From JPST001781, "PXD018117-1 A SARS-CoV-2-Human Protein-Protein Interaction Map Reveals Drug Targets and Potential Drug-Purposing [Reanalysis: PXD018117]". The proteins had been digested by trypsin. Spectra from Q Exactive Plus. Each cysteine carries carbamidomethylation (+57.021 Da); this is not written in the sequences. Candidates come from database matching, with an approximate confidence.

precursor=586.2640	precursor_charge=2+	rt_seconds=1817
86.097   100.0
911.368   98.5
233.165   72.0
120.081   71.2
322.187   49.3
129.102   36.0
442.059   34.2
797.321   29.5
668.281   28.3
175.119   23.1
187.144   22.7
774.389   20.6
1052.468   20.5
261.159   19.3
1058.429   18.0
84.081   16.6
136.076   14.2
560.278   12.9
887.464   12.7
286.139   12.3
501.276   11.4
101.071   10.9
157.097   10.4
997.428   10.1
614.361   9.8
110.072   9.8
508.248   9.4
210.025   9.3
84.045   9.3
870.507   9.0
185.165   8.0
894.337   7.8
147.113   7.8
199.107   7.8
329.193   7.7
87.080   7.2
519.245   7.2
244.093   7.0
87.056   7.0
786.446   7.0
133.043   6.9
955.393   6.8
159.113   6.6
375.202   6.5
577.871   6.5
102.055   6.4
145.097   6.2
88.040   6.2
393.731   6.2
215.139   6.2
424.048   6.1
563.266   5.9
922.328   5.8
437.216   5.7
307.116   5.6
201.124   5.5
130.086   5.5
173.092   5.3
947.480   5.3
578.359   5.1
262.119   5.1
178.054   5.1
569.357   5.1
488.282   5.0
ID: LFNECADFR
Est. probability: 99%
Elemental formula: C51H74N14O16S
Intensity explained: 57%
Bonds covered: 8 of 8
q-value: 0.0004
Observed mass: 1170.513 Da
Interpreted peaks:
- 175.12: y1
- 322.19: y2
- 437.22: y3
- 508.25: y4
- 668.28: y5
- 797.32: y6
- 911.37: y7
- 1058.43: y8
- 261.16: b2
- 375.20: b3
- 894.34: y7-NH3
- 233.17: a2
- 244.09: int(NE)
- 262.12: int(FN)
- 84.05: immonium E-H2O
- 86.10: immonium L/I
- 87.06: immonium N
- 88.04: immonium D
- 102.06: immonium E
- 120.08: immonium F
- 133.04: immonium C(cam)